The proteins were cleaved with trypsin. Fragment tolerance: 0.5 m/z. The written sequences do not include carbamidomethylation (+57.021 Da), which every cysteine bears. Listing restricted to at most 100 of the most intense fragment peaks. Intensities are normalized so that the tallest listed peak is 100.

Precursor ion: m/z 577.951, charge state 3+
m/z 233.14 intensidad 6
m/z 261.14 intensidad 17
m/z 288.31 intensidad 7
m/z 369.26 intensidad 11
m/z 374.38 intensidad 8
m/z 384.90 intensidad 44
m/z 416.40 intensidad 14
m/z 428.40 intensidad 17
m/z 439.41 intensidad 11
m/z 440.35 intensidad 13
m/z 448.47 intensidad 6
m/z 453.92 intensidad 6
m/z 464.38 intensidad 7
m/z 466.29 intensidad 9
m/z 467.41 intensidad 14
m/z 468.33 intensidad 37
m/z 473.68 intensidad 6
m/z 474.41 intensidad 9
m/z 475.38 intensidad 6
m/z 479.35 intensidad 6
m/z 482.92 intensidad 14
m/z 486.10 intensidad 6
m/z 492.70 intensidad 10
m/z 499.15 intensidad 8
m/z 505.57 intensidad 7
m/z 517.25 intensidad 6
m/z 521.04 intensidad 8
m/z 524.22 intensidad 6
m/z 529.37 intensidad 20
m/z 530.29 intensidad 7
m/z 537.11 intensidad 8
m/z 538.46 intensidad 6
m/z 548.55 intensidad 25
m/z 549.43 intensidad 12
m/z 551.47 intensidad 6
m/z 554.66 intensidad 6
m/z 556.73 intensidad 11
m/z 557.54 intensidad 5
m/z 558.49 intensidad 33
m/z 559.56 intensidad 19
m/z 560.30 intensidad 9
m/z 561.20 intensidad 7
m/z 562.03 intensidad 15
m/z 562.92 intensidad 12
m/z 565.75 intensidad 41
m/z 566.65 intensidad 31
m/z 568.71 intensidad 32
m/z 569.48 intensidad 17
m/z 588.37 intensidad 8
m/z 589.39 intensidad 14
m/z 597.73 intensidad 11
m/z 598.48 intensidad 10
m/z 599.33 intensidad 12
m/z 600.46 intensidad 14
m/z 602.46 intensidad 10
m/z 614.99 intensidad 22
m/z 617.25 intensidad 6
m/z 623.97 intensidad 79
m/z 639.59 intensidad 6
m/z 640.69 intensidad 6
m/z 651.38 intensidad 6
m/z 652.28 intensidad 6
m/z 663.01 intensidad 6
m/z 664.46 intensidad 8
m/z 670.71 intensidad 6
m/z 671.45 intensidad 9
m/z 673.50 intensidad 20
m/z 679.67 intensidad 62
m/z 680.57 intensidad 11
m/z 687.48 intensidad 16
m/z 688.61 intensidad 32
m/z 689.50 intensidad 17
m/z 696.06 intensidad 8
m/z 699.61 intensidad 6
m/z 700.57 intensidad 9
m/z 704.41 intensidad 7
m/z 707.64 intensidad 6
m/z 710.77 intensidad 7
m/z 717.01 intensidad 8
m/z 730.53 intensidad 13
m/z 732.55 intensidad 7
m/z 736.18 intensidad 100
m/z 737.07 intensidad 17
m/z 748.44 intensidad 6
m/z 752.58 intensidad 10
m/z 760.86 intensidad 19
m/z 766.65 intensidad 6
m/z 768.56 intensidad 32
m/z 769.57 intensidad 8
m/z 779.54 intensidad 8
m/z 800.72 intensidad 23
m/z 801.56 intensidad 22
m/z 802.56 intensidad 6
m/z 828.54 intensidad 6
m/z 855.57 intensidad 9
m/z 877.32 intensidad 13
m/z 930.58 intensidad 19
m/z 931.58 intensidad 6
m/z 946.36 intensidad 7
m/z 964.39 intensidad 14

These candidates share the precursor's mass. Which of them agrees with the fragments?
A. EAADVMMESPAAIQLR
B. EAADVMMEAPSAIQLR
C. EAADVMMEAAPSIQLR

Candidate A, EAADVMMESPAAIQLR. Number of matched b and y ions: 21 for A, 18 for B and 16 for C.

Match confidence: 0.99
Peak assignments: 623.97 = y11++, 384.90 = y7++, 558.49 = y10++, 768.56 = y7, 529.37 = y4, 673.50 = y12++, 428.40 = y8++, 964.39 = b9, 416.40 = y3, 600.46 = y5, 482.92 = b9++, 877.32 = b8, 599.33 = b6-H2O, 439.41 = b8++, 602.46 = b12++, 492.70 = y9++, 671.45 = y6, 855.57 = y8, 769.57 = y7 iso1, 288.31 = y2, 530.29 = y4 iso1, 748.44 = b7, 486.10 = b5, 617.25 = b6